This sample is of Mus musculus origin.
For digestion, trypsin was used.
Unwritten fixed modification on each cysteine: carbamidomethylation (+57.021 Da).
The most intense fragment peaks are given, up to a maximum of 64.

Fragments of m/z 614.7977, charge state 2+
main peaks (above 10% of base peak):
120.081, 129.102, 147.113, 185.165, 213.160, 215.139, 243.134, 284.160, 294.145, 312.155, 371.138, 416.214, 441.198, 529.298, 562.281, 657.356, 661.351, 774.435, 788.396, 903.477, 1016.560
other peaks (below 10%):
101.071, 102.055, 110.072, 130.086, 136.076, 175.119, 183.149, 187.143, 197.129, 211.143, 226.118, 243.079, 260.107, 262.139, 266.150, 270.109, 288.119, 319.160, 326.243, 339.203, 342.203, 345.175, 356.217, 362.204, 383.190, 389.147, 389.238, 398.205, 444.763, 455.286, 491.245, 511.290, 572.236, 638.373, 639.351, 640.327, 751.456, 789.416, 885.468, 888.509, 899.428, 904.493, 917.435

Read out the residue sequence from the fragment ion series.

The precursor is at m/z 614.7977, its charge is 2+, and its neutral mass is 1227.581 Da.

y series, C-terminal residue first, counted from water plus a proton (19.018):
y1 147.113: +128.095 = K
y2 262.139: +115.026 = D
y3 319.160: +57.021 = G
y4 416.214: +97.054 = P
y5 529.298: +113.084 = L/I
y6 657.356: +128.058 = Q
y7 788.396: +131.040 = M
y8 917.435: +129.039 = E
Delta (MH+ - last y): 311.15 = an unread stretch

b fragments, read from the N-terminus, starting with one proton (1.007):
b? 312.155: +311.148 = an unread stretch
b? 441.198: +129.043 = E
b? 572.236: +131.038 = M

Reading, N- to C-terminus: [gap 311.148]EMQLPGDK (unresolved stretches are given as masses). Mass does not tell L from I, so L stands for either.

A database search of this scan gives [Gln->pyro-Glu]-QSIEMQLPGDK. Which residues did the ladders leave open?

311.148 Da is [Gln->pyro-Glu]-QSI, whose residues add up to 311.148.
The whole peptide comes to 1227.581 Da, against 1227.581 measured.

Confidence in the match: 0.99
Marked peaks:
m/z 416.21: y4
m/z 441.20: b4
m/z 529.30: y5
m/z 788.40: y7
m/z 312.16: b3
m/z 129.10: y1-H2O
m/z 294.15: b3-H2O
m/z 284.16: a3
m/z 657.36: y6
m/z 147.11: y1
m/z 371.14: EMQ-H2O internal
m/z 640.33: y6-NH3
m/z 102.06: Imm-E
m/z 319.16: y3
m/z 917.44: y8
m/z 270.11: PGD internal
m/z 398.21: y4-H2O
m/z 262.14: y2
m/z 572.24: b5
m/z 511.29: y5-H2O
m/z 101.07: Imm-Q
m/z 339.20: QLP internal
m/z 899.43: y8-H2O
m/z 639.35: y6-H2O
m/z 130.09: y1-NH3
m/z 389.15: EMQ internal
m/z 383.19: LPGD internal
Probably mixed in: LVIEIVAENTK, 2+, precursor 614.86. Ions: b2 213.16, b3 326.24, y3 362.20, b4 455.29, y4 491.25, y5 562.28, y6 661.35, y7 774.44, y8 903.48, y9 1016.56